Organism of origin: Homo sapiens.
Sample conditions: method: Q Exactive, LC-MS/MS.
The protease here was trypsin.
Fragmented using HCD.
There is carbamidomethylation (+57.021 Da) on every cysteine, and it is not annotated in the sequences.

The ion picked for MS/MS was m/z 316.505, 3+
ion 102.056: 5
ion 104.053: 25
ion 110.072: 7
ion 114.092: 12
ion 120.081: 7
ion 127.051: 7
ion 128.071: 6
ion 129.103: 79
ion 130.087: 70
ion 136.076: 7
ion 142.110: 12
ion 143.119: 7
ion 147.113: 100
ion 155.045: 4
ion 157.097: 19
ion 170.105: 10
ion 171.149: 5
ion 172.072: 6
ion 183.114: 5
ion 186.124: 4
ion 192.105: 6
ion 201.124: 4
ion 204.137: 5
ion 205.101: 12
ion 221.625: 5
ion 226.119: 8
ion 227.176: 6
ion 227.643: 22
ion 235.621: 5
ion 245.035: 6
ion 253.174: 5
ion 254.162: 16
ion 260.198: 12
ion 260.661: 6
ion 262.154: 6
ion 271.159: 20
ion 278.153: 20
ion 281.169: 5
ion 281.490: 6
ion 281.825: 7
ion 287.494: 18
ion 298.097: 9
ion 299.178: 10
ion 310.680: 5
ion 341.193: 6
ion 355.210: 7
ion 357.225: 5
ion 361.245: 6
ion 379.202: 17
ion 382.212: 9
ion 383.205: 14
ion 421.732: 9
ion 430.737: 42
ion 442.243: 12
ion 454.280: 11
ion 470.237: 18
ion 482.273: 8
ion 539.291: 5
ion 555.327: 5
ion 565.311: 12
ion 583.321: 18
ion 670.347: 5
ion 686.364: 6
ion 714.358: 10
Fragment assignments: y1 +K = 147.11; y2 +M = 278.15; y3 +T = 379.20; y6^2 +REV = 382.21; y7^2 +P = 430.74; y7^3 = 287.49; b3 +SPR = 341.19; b4 +E = 470.24; b4^2 = 235.62; b6 +VT = 670.35; y1-H2O = 129.10; y1-NH3 = 130.09; y7-H2O^2 = 421.73; a2 = 157.10; a4 = 442.24; internal-VT-H2O = 183.11; internal-VT = 201.12; internal-PR = 254.16; internal-PRE = 383.21; internal-PREV = 482.27; internal-PREVT = 583.32; internal-PREVTM = 714.36; immonium E = 102.06; immonium M = 104.05
Best match: SPREVTMK
Est. probability: 99%
Could also be: none in contention
Modifications: none | Molecular formula: C39H70N12O13S | Bonds covered: 7 of 7 | Observed mass: 946.493 Da | Order not shown by the fragments: none